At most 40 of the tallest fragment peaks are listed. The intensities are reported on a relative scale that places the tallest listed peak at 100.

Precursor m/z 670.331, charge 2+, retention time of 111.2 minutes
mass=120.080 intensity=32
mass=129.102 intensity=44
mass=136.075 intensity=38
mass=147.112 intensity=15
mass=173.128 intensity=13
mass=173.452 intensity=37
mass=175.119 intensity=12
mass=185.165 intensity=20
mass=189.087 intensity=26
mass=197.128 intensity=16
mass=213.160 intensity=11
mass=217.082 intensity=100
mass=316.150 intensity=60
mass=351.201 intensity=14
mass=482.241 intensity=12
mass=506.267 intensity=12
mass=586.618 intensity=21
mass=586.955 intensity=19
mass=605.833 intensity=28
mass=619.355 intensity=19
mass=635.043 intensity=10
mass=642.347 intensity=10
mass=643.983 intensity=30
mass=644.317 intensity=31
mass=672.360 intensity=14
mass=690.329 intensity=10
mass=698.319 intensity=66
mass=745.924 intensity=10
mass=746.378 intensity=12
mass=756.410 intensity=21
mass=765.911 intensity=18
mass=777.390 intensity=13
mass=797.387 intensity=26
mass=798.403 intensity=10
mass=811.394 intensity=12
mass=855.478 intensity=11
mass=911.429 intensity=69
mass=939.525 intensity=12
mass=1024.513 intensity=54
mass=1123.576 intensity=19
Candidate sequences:
1. SEVLNVSEMFGK, probability 99%
Theoretical neutral mass: 1338.6490 Da
Share of listed intensity explained: 58%
Backbone bonds with an ion: 8 of 11
Protein match: Glutamine synthetase (ABID13_004018, A0AA41FC75)
Residues: 2-13
Neutral mass: 1338.647 Da
Order not fixed by the main ion series: S1-E2, S7-E8, F10-G11
Marked peaks:
F immonium: 120.080
y1-H2O: 129.102
y1: 147.112
VL-CO internal: 185.165
a2: 189.087
VL internal: 213.160
b2: 217.082
b3: 316.150
y3: 351.201
y4: 482.241
b6: 642.347
y6: 698.319
y7: 797.387
y8: 911.429
y9: 1024.513
y10: 1123.576

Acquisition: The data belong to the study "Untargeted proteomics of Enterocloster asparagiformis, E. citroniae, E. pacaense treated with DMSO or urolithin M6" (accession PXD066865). Sample conditions: material: cell lysate; treatment: vehicle (DMSO); time: 4 h. The protease here was trypsin. The instrument in this experiment was Orbitrap Fusion.